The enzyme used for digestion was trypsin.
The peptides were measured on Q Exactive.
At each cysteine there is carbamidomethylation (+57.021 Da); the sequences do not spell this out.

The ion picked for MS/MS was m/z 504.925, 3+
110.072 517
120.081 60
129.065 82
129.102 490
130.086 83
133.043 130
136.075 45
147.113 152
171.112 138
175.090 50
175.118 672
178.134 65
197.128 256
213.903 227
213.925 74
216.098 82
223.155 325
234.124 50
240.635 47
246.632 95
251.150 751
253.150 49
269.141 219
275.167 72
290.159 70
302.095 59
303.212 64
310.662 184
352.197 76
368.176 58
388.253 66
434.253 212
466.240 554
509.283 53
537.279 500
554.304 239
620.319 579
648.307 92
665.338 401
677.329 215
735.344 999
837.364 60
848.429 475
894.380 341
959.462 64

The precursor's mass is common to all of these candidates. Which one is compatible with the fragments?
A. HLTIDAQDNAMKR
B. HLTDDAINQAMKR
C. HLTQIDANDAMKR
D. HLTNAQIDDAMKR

D - HLTNAQIDDAMKR. Matched b and y ions stand at 6 for A, 6 for B, 9 for C and 15 for D.

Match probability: 99%
Assigned peaks: 110.072 = imm(H) | 175.118 = y1 | 216.098 = internal-TN | 223.155 = a2 | 251.150 = b2 | 253.150 = y4^2 | 269.141 = b5^2 | 302.095 = internal-DDA | 303.212 = y2 | 310.662 = y5^2 | 352.197 = b3 | 368.176 = y6^2 | 434.253 = y3 | 466.240 = b4 | 509.283 = a5 | 537.279 = b5 | 620.319 = y5 | 648.307 = b6-17 | 665.338 = b6 | 735.344 = y6 | 848.429 = y7 | 959.462 = y8-17